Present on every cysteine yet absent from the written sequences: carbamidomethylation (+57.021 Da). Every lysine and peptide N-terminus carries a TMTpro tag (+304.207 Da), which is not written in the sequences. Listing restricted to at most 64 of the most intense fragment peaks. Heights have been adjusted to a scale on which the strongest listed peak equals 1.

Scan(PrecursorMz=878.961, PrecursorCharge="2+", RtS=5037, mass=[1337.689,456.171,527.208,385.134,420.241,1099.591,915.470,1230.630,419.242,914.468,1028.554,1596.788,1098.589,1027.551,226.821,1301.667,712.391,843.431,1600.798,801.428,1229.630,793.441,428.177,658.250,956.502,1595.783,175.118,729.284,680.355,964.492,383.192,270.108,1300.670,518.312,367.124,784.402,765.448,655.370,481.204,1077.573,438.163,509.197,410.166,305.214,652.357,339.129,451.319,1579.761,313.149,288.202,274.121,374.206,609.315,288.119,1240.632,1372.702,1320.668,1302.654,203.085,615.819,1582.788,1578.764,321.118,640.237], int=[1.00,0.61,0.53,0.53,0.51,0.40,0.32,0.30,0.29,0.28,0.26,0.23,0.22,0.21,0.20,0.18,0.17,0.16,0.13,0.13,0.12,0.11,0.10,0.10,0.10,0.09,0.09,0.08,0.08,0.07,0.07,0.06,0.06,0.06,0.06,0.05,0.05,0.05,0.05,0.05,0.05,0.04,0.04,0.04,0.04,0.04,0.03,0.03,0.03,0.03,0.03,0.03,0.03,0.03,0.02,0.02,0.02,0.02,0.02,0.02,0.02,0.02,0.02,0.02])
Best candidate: DPYLYPGLDIMR, 90%
Elemental formula: C75[13C]7H126N16[15N]2O22S; Bonds covered: 7 of 11; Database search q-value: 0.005; Neutral mass: 1755.907 Da
Identified fragments:
175.118  y(1)
305.214  tag ion
374.206  internal-PYL
383.192  internal-PGLD
419.242  y(3)
420.241  b(1)
652.357  a(3)
680.355  b(3)
765.448  a(4)
784.402  y(7)-NH3
793.441  b(4)
801.428  y(7)
956.502  b(5)
964.492  y(8)
1077.573  y(9)
1240.632  y(10)
1320.668  b(9)-H2O
1337.689  y(11)

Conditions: Protein digestion was performed with trypsin. Measured on Orbitrap Fusion Lumos.